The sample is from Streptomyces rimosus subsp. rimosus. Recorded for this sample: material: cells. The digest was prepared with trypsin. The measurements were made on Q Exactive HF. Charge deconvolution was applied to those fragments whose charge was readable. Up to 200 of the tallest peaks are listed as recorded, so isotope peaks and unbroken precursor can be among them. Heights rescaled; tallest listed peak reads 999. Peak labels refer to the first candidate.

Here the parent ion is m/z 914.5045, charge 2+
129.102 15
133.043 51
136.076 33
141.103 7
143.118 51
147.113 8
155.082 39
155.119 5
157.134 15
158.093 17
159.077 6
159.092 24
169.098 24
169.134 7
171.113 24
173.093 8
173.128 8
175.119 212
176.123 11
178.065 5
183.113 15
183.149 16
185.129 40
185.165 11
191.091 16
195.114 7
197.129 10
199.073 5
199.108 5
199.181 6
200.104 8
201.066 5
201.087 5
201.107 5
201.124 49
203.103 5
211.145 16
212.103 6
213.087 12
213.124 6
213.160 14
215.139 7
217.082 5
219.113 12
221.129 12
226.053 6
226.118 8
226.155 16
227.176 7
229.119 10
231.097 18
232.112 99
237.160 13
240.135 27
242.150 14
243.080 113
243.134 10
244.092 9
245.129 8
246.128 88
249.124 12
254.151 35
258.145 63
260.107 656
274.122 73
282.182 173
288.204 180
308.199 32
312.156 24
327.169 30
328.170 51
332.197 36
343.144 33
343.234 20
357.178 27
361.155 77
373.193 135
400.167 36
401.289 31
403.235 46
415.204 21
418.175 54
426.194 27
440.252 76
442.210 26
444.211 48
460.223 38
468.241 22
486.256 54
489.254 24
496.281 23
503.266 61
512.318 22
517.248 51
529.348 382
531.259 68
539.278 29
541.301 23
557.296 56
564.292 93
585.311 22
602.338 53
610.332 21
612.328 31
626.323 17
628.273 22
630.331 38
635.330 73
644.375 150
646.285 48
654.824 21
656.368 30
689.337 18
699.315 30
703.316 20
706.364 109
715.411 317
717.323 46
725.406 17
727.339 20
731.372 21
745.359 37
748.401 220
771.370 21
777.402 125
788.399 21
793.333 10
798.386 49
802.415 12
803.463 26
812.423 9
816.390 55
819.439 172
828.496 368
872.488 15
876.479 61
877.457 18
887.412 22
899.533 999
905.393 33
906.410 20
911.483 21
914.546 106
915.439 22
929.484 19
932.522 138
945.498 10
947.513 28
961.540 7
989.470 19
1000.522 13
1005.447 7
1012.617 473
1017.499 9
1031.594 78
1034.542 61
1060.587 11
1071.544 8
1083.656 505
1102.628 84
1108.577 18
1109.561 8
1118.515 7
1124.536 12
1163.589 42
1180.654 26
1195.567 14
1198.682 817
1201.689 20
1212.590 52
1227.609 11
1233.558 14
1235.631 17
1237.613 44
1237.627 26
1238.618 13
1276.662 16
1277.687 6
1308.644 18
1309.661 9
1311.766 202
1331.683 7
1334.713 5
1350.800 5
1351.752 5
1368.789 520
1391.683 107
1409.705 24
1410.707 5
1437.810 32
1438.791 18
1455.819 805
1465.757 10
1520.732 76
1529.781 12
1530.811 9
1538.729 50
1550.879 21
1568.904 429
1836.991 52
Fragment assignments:
899.533 y8+
1198.682 y11+
1455.819 y14+
260.107 b2+
1368.789 y13+
1083.656 y10+
1012.617 y9+
1568.904 y15+
529.348 y4+
828.496 y7+
715.411 y6+
175.119 y1+
1311.766 y12+
288.204 y2+
644.375 y5+
373.193 b3+
232.112 a2+
246.128 C[+57.0215]L-CO internal
361.155 C[+57.0215]LS internal
274.122 C[+57.0215]L internal
258.145 LSG internal
816.390 b8+
418.175 C[+57.0215]LSG internal
602.338 a6+
143.118 GL-CO internal
517.248 b5+
133.043 C(cam) immonium
798.386 b8-H2O+
201.124 LS internal
185.129 AI internal
460.223 b4+
630.331 b6+
745.359 b7+
343.144 C[+57.0215]LS-H2O internal
1437.810 y14-H2O+
401.289 y3+
240.135 LSG-H2O internal
357.178 DQL internal
442.210 b4-H2O+
171.113 GL internal
1409.705 b14-H2O+
489.254 a5+
512.318 y4-NH3+
788.399 a8+
727.339 b7-H2O+
929.484 b9+
1438.791 y14-NH3+
158.093 y1-NH3+
183.113 LS-H2O internal
157.134 AI-CO internal
242.150 QL internal
1000.522 b10+
176.123 y1+ isotope
229.119 LD internal
244.092 DQ internal
173.128 LS-CO internal
227.176 LI internal
199.181 LI-CO internal
1410.707 b14-H2O+ isotope
1351.752 y13-NH3+
ID: VC[+57.0215]LSGLDAIALADQLIR - 0.99
Modifications: carbamidomethylation on C2
Backbone bonds with an ion: 15 of 16
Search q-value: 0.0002
From protein: Probable acetyl-CoA acetyltransferase (SRIMR7_12435, A0ABY3Z019)
Protein positions: 94-110
Precursor neutral mass: 1826.994 Da